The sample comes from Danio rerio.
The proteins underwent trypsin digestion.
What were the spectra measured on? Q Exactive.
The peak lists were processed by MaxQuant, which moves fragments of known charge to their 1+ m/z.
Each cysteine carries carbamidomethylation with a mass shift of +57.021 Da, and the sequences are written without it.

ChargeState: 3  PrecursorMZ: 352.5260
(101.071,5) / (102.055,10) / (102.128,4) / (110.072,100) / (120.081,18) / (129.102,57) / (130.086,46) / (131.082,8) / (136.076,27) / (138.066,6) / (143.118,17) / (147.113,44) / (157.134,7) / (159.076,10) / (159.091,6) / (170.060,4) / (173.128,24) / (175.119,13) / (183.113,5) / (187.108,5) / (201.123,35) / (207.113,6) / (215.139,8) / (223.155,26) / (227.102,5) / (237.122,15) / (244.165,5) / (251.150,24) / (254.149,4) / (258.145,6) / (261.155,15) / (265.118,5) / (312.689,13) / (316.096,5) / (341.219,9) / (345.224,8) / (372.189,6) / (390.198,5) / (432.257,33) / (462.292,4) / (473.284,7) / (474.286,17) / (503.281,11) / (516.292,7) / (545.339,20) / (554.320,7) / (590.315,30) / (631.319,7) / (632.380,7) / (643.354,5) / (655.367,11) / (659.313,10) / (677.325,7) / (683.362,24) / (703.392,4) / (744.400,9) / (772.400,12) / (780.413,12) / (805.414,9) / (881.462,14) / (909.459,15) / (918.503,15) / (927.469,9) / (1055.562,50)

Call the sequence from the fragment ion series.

Precursor at m/z 352.5260 and 3+, hence neutral mass 1054.556 Da.

Reading from the C-terminal end, the y series starts at water plus a proton (19.018):
y1 147.113: +128.095 = K
y 805.414: +658.301 = residues left unassigned
y 918.503: +113.089 = L/I
MH+ exceeds the last y ion by 137.06, corresponding to H

From a start of one proton (1.007), the b ions read from the N-terminal end:
b2 251.150: +250.143 = a gap that fits H + L/I (order open)
b4 554.320: +303.170 = a gap that fits F + R (order open)
b5 683.362: +129.042 = E
b6 780.413: +97.051 = P
b7 909.459: +129.046 = E
Subtract the last b ion from the whole peptide (MH+, less water): 128.09 = K

Combined: HL<gap 303.170>EPEK. These steps give only the mass of each gap. Any L could be I.

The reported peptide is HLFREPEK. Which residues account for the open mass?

303.170 = FR (calculated 303.170)
Its calculated mass is 1054.556 Da, and the precursor gives 1054.556.

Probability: 99%
Marked peaks: immonium E at 102.055 | immonium H at 110.072 | immonium F at 120.081 | y1-H2O+ at 129.102 | y1-NH3+ at 130.086 | y1+ at 147.113 | y3++ at 187.108 | a2+ at 223.155 | b2+ at 251.150 | y2-H2O+ at 258.145 | b4+ at 554.320 | a5+ at 655.367 | b5+ at 683.362 | b6+ at 780.413 | y6+ at 805.414 | a7+ at 881.462 | b7+ at 909.459 | y7+ at 918.503 | parent+ at 1055.562